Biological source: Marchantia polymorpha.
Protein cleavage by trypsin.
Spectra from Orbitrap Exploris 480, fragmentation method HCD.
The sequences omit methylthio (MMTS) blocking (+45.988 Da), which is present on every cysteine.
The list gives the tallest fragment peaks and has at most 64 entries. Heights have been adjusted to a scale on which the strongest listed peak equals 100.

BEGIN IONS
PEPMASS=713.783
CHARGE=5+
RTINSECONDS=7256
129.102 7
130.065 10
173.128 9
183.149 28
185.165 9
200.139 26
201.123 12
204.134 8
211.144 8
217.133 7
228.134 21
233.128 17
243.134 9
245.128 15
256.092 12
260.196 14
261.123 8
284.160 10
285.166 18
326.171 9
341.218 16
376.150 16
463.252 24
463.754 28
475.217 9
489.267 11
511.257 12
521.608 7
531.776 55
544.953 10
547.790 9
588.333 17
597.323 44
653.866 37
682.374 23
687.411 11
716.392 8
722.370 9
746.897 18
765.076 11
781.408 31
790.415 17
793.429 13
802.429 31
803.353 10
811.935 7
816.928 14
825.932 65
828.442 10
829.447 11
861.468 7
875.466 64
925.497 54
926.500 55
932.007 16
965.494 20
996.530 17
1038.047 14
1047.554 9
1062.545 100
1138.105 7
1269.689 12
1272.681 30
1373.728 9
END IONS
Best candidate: RQPEGPKPGFVLGESAVLETVTPIPYDVVNDLK
Certainty: 0.99
PTMs: none; Chemical formula: C162H258N40O50; Explained intensity: 67%; Protein's organism: Marchantia polymorpha; Neutral mass: 3563.879 Da; Residues the ladder does not order: R1-Q2, P3-E4, G5-K7, P8-F10, T20-V21, P23-I24, D27-V28, N30-D31, L32-K33
Ions assigned: [(1062.545, "y9"), (825.932, "b16^2"), (875.466, "b17^2"), (531.776, "y9^2"), (597.323, "b11^2"), (653.866, "b12^2"), (802.429, "y7"), (781.408, "b15-18^2"), (1272.681, "y11"), (183.149, "internal-PI-28"), (682.374, "b13^2"), (965.494, "y8"), (746.897, "b14^2"), (285.166, "b2"), (996.530, "b19^2"), (588.333, "y5"), (233.128, "internal-PY-28"), (790.415, "b15^2"), (376.150, "internal-PYD"), (932.007, "b18^2"), (1038.047, "b20-18^2"), (260.196, "y2"), (816.928, "b16-18^2"), (793.429, "b7"), (201.123, "internal-TV"), (511.257, "b4"), (489.267, "y4"), (765.076, "b22^3"), (243.134, "internal-LE"), (547.790, "b10^2"), (1373.728, "y12"), (173.128, "internal-TV-28"), (475.217, "internal-PYDV"), (211.144, "internal-PI"), (261.123, "internal-PY"), (1138.105, "b22-18^2"), (129.102, "y1-18")]